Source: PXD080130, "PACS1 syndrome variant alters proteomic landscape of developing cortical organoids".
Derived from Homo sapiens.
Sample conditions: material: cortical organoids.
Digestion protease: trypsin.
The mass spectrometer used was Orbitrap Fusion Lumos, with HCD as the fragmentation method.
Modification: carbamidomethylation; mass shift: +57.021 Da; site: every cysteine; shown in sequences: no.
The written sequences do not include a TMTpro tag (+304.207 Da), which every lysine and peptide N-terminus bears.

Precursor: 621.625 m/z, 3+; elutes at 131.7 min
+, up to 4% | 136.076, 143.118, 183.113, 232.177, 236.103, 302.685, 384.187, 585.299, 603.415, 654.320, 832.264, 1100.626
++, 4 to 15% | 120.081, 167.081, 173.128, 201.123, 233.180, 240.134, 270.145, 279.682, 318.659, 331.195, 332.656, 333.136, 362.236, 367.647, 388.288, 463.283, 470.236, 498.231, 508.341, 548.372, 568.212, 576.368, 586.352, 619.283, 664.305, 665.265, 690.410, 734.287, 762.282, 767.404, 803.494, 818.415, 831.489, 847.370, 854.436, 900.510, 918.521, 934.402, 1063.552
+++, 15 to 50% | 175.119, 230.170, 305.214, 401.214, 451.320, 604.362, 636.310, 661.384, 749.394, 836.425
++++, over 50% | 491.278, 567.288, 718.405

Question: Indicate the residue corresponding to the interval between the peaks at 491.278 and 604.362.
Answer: Observed 113.084, residue mass 113.084, matched to leucine or isoleucine (L/I).

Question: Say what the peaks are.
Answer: 718.41 [b5] | 491.28 [b2] | 567.29 [y5-H3PO4] | 401.21 [y3] | 661.38 [b4] | 604.36 [b3] | 305.21 [intact tag] | 175.12 [y1] | 734.29 [y6-H3PO4] | 831.49 [b6] | 463.28 [a2] | 470.24 [y4-H3PO4] | 367.65 [y6-H3PO4(2+)] | 333.14 [y5(2+)] | 803.49 [a6] | 934.40 [y8-H3PO4] | 900.51 [b7-H2O] | 173.13 [int. LS-CO] | 576.37 [a3] | 918.52 [b7] | 362.24 [b1] | 665.27 [y5] | 690.41 [a5] | 201.12 [int. LS] | 847.37 [y7-H3PO4] | 586.35 [b3-H2O] | 568.21 [y4] | 183.11 [int. LS-H2O] | 1100.63 [b9-H3PO4] | 384.19 [y3-NH3] | 832.26 [y6]

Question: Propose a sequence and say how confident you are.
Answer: GEIGGLSLS[+79.9663]PS[+79.9663]PER - 0.99

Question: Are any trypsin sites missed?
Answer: No missed sites.

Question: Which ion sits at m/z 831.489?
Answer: The ion b6 gives the peak at m/z 831.489; it corresponds to the first 6 residues (GEIGGL), charge 1+.

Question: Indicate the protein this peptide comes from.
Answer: Scavenger receptor class F member 2 (SCARF2, Q96GP6), residues 643 to 656.

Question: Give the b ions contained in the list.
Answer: b1, b2, b3, b4, b5, b6 and b7.